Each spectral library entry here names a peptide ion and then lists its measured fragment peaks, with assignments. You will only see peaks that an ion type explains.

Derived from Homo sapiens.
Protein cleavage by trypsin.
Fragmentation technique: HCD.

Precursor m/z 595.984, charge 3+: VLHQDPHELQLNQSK
110.073;355 [imm(H)]
129.104;87 [y1-H2O]
147.114;63 [y1]
185.166;202 [a2]
207.126;72 [internal PH-CO]
213.161;63 [b2]
234.147;141 [y2]
235.121;543 [internal PH]
251.152;89 [internal LH]
266.126;116 [internal HQ]
345.177;65 [y3-NH3]
350.222;312 [b3]
364.166;123 [internal PHE]
381.155;792 [internal HQD]
476.250;161 [y4]
478.736;97 [b8²⁺]
494.236;177 [internal LHQD]
525.266;131 [y13³⁺]
548.796;418 [y9²⁺]
588.321;111 [y10-H2O²⁺]
588.814;146 [y10-NH3²⁺]
589.332;184 [y5]
593.310;999 [b5]
599.311;82 [b10²⁺]
700.369;89 [y6-NH3]
710.354;118 [y12-NH3²⁺]
717.395;163 [y6]
787.396;219 [y13²⁺]
830.481;316 [y7]
959.523;407 [y8]
1193.646;79 [y10]
Probability: 0.99